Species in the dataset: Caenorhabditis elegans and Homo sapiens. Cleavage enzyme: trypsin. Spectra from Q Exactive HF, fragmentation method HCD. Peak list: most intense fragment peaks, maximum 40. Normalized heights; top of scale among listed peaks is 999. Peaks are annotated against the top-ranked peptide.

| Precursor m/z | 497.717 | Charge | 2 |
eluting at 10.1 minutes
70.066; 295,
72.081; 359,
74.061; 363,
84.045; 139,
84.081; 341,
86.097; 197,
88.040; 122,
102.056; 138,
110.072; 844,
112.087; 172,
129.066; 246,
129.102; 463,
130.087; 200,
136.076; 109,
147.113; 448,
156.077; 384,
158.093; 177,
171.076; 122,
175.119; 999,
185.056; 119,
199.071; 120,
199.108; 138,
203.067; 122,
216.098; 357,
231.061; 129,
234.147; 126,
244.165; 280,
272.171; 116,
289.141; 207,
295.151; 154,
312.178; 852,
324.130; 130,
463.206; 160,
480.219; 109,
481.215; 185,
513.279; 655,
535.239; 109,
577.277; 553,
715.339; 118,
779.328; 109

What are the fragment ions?
m/z 70.07: P immonium
m/z 74.06: a1+
m/z 88.04: D immonium
m/z 112.09: R-NH3 immonium
m/z 158.09: y1-NH3+
m/z 175.12: y1+
m/z 199.07: b2-NH3+
m/z 216.10: b2+
m/z 289.14: y5++
m/z 463.21: y4-NH3+
m/z 480.22: y4+
m/z 513.28: y5-CH4SO+
m/z 577.28: y5+
m/z 715.34: y7-CH4SO+
m/z 779.33: y7+

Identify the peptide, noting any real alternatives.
{"TNSDPAM[Oxidation]SR": 0.98}

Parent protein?
PX domain-containing protein (snx-1, Q9GYJ9, Caenorhabditis elegans), residues 170 to 178.

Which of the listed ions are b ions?
b2.

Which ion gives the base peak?
The peak at m/z 175.119 comes from y1+, that is, the last residue (R), charge 1+.